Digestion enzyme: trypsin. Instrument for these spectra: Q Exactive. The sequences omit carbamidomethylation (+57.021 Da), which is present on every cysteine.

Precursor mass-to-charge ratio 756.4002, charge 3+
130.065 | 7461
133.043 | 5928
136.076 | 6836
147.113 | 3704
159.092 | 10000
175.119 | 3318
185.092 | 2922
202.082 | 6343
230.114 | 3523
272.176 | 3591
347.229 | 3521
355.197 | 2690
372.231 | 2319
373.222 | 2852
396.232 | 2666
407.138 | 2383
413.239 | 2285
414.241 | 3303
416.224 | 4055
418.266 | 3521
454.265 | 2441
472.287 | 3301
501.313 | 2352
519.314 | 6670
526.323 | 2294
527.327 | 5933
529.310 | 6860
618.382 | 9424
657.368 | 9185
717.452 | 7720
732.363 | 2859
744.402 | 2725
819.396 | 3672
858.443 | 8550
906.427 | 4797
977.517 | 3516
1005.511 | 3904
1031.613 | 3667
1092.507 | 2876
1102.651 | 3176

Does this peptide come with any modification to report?
No modifications to list.

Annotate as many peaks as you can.
147.113 [y1], 347.229 [y3], 418.266 [y4], 519.314 [y5], 618.382 [y6], 717.452 [y7], 1031.613 [y10], 1102.651 [y11], 416.224 [b4], 529.310 [b5], 657.368 [b6], 744.402 [b7], 858.443 [b8], 1005.511 [b9], 501.313 [a5], 977.517 [a9], 202.082 [SN internal], 133.043 [imm(C(cam))]

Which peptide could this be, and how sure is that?
RTGTLQSNFCASNLVVTATVK (almost certain, 99%)